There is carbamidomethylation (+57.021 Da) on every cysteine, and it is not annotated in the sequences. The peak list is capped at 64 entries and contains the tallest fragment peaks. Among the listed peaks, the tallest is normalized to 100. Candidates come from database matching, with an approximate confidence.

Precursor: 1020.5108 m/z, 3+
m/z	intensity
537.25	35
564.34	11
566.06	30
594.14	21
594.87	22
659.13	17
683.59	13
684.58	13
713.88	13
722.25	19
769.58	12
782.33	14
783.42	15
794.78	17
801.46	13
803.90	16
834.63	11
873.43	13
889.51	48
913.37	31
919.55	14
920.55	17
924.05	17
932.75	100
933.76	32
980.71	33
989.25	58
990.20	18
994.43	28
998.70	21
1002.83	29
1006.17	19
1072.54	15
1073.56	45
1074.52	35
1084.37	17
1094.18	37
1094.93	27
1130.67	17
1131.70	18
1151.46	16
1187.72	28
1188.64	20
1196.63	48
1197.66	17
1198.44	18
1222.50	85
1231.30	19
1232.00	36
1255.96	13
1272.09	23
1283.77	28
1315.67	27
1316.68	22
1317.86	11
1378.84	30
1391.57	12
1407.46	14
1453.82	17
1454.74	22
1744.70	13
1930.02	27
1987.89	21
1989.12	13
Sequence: ELEQVCNPIISGLYQGAGGPGPGGFGAQGPK[+4.0251] - highly likely
PTMs: a SILAC label on K31 | Molecular formula: C134H203[2H]4N37O43S | Monoisotopic mass: 3058.5120 Da | Share of listed intensity explained: 46% | Protein: Heat shock 70 kDa protein 1A (HSPA1A, P0DMV8) | Protein positions: 598-628 | Protein's organism: Homo sapiens | Measured neutral mass: 3058.511 Da
Annotated peaks: [(537.25, "y12++"), (566.06, "y13++"), (722.25, "y17++"), (803.90, "y18++"), (873.43, "b7"), (919.55, "y10"), (932.75, "y21++"), (989.25, "y22++"), (994.43, "b19++"), (1073.56, "y12"), (1074.52, "y12 M+1"), (1094.18, "y24++"), (1130.67, "y13"), (1151.46, "y25++"), (1187.72, "y14"), (1188.64, "y14 M+1"), (1196.63, "b10"), (1197.66, "b10 M+1"), (1231.30, "y26++"), (1283.77, "b11"), (1315.67, "y16"), (1316.68, "y16 M+1"), (1453.82, "b13"), (1930.02, "b18")]

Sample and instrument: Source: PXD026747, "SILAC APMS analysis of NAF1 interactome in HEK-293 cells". Species sampled: Homo sapiens. Sample details: strain: Flp-In T-REx 293; material: cells; time: 3 h induction. The protease used was trypsin. MS/MS acquired on LTQ Orbitrap Elite. Fragment masses are of low resolution, good to about 0.5 m/z.